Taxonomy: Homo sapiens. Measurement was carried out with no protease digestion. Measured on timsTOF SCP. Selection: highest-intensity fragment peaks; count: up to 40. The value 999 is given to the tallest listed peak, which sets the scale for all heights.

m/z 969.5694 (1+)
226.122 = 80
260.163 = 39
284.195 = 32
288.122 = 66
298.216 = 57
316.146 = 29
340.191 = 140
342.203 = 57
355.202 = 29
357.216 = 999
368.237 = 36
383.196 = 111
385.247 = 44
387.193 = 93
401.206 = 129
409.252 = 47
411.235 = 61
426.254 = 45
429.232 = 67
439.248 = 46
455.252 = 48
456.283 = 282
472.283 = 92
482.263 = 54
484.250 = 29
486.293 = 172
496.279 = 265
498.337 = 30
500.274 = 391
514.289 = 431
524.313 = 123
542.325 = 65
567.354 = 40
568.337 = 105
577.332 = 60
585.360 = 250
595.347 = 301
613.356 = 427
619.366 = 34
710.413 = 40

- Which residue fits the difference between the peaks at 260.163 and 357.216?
  A difference of 97.053 is observed; it matches proline (P), residue mass 97.053.

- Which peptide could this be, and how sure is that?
  LLASEVPQL
Reliability: near certain, 99%
Alternative assignments: n/a

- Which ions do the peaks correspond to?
  int PQ 226.122
y2 260.163
int ASE 288.122
b3 298.216
y3 357.216
b4 385.247
int ASEV 387.193
int LASE 401.206
y4 456.283
a5 486.293
b5-H2O 496.279
b5 514.289
a6 585.360
b6-H2O 595.347
b6 613.356
b7 710.413

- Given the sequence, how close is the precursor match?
  The error is +8.1 ppm, given a calculated m/z of 969.5615.